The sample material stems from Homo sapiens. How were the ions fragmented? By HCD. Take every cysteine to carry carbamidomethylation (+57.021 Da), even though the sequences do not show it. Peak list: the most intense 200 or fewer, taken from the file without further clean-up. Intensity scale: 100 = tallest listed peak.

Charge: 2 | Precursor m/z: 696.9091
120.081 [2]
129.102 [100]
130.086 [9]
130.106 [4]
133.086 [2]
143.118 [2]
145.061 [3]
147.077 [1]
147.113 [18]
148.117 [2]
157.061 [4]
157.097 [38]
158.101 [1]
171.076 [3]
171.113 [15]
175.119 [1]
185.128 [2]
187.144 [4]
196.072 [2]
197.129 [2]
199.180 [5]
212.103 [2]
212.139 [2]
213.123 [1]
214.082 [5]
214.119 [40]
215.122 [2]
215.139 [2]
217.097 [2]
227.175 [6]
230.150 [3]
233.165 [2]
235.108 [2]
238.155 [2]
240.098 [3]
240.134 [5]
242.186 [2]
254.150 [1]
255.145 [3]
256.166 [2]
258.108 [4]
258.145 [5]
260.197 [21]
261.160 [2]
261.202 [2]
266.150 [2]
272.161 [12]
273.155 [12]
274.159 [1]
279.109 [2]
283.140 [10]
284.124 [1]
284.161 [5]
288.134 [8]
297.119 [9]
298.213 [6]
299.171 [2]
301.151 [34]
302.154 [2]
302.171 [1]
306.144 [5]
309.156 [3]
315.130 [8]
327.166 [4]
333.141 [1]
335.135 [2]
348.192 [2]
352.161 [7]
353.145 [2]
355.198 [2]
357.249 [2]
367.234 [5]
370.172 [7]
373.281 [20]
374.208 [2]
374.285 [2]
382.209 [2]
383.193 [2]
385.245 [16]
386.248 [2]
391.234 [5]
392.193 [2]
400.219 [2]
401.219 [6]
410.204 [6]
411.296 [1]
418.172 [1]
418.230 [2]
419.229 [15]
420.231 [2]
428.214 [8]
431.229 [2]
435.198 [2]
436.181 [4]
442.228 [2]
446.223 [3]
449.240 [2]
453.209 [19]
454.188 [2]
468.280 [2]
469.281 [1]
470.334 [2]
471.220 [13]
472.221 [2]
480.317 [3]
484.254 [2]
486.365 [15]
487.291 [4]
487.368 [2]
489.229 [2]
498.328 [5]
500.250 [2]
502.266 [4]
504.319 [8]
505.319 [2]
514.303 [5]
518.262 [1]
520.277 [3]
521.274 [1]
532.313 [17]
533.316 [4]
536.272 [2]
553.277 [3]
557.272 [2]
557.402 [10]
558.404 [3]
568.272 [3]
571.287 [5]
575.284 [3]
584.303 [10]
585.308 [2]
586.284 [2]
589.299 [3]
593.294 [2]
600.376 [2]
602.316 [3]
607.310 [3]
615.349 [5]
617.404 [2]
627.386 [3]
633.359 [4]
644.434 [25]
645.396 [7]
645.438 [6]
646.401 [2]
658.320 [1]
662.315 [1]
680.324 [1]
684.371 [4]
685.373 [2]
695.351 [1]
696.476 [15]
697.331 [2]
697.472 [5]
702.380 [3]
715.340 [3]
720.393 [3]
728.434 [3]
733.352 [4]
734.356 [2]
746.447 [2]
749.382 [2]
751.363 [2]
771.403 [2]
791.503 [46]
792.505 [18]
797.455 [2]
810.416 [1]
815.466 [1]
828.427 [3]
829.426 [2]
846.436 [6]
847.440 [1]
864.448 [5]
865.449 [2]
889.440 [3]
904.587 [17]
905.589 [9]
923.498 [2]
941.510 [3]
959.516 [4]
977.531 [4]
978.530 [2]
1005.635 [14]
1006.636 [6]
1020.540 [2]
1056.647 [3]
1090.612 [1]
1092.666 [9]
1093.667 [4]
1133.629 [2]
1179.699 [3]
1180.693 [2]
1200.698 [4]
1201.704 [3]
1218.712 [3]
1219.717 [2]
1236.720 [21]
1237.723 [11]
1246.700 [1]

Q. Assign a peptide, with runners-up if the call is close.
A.
1. [Carbamyl]-IGSSTLFSALLIK, probability 0.99

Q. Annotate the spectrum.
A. a_1 (129.102); y_7 (791.503); b_2 (214.119); b_1 (157.097); b_3 (301.151); y_6 (644.434); y_2 (260.197); y_12 (1236.720); y_3 (373.281); y_7 iso1 (792.505); y_1 (147.113); y_8 (904.587); internal-SALL (385.245); y_4 (486.365); internal-LFSA (419.229); y_9 (1005.635); b_5-H2O (471.220); internal-SAL (272.161); a_3 (273.155); y_12 iso1 (1237.723); b_3-H2O (283.140); y_5 (557.402); b_6-H2O (584.303); y_1-NH3 (130.086); y_8 iso1 (905.589); y_10 (1092.666); internal-FSA-H2O (288.134); b_4-H2O (370.172); y_6 iso1 (645.438); internal-LL (227.175); y_9 iso1 (1006.636); internal-ALL (298.213); internal-LL-CO (199.180); internal-FSA (306.144); internal-STL-H2O (284.161); a_1 iso1 (130.106); y_10 iso1 (1093.667); internal-TL-CO (187.144); b_9-H2O (889.440); b_6 (602.316); internal-GS (145.061); y_12-H2O (1218.712); y_11 (1179.699); y_5 iso1 (558.404); y_4 iso1 (487.368); b_3 iso1 (302.154); internal-LFS (348.192); y_3 iso1 (374.285); internal-TL (215.139); internal-LF (261.160); y_12-H2O iso1 (1219.717); internal-SALL iso1 (386.248); internal-LFSA iso1 (420.231); b_5 (489.229); imm(F) (120.081); b_2 iso1 (215.122); y_2-H2O (242.186); y_11 iso1 (1180.693); b_6-H2O iso1 (585.308); internal-TL-H2O (197.129); b_10 (1020.540); internal-STLF (449.240); b_7 (749.382); y_1 iso1 (148.117); b_11 (1133.629); internal-LF-CO (233.165); internal-FS (235.108); y_2 iso1 (261.202); internal-FS-H2O (217.097); b_5-H2O iso1 (472.221); internal-AL (185.128); a_3 iso1 (274.159); internal-GSST (333.141); internal-ALLI (411.296); b_1 iso1 (158.101); internal-SAL-H2O (254.150); internal-STL (302.171); b_12 (1246.700)

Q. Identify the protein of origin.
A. X-ray repair cross-complementing protein 6 (XRCC6, P12956), residues 376 to 388.

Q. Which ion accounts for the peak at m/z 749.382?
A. The peak at m/z 749.382 comes from b_7, that is, the first 7 residues (IGSSTLF), charge 1+.

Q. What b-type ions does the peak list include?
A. b1, b2, b3, b5, b6, b7, b10, b11 and b12.

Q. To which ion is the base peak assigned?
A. m/z 129.102 is labelled a_1, which refers to the first residue (I), charge 1+, minus CO.